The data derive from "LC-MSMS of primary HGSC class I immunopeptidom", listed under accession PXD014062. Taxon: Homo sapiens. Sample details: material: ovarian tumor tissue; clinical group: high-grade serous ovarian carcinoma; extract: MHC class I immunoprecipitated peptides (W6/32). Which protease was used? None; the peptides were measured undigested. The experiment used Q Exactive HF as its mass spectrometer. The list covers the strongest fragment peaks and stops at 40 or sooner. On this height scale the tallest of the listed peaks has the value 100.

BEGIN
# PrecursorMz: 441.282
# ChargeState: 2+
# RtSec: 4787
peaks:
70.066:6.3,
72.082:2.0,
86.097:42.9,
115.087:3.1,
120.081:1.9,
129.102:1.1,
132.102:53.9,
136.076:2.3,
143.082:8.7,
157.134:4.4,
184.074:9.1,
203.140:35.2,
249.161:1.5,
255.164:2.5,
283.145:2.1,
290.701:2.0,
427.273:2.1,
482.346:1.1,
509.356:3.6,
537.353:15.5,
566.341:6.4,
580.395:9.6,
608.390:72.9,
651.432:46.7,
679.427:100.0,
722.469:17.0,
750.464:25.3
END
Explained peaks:
* 132.102 = y(1) +L
* 203.140 = y(2) +A
* 537.353 = b(5)
* 608.390 = b(6) +A
* 679.427 = b(7) +A
* 750.464 = b(8) +A
* 509.356 = a(5)
* 580.395 = a(6)
* 651.432 = a(7)
* 722.469 = a(8)
* 115.087 = int(AA-28)
* 143.082 = int(AA)
* 70.066 = immonium P
* 86.097 = immonium L/I
Interpretation: RLGPLAAAL - 0.70; alternatively LVRAPAAAL - 0.05; alternatively another sequence or form - 0.25
More than one peptide fits the precursor and some of the fragments.